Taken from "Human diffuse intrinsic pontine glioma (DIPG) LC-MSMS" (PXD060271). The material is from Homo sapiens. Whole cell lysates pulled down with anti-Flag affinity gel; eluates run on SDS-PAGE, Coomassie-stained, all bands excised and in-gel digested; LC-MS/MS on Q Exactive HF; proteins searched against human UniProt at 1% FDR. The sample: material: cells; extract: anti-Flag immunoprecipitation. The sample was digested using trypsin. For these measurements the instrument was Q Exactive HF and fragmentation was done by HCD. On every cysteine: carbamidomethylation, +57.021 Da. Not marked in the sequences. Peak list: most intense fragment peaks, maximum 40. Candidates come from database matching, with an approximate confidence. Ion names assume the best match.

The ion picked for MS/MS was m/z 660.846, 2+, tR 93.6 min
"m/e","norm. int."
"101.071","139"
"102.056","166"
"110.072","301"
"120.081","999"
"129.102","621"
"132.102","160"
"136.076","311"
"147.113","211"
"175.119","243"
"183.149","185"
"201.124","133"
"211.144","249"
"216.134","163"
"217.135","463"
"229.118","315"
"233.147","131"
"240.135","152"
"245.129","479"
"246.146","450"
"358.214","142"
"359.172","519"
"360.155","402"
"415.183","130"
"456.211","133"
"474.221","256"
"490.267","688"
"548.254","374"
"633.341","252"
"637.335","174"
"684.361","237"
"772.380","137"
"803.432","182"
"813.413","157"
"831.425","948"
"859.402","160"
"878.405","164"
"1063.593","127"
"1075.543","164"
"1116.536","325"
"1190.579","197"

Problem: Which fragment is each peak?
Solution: [(132.102, "y(1) +L"), (246.146, "y(2) +N"), (490.267, "y(4) +PF"), (637.335, "y(5) +F"), (216.134, "b(2) +SK"), (474.221, "b(4) +EE"), (684.361, "b(6) +PL"), (831.425, "b(7) +F"), (1075.543, "b(9) +PF"), (229.118, "y(2)-17"), (456.211, "b(4)-18"), (813.413, "b(7)-18"), (803.432, "a(7)"), (183.149, "PL-28 internal"), (211.144, "PL internal"), (217.135, "FP-28 internal"), (245.129, "FP internal"), (358.214, "PLF internal"), (359.172, "PFN internal"), (102.056, "immonium E"), (120.081, "immonium F")]

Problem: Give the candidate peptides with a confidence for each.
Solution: SKEEPLFPFNL [secure, 99%]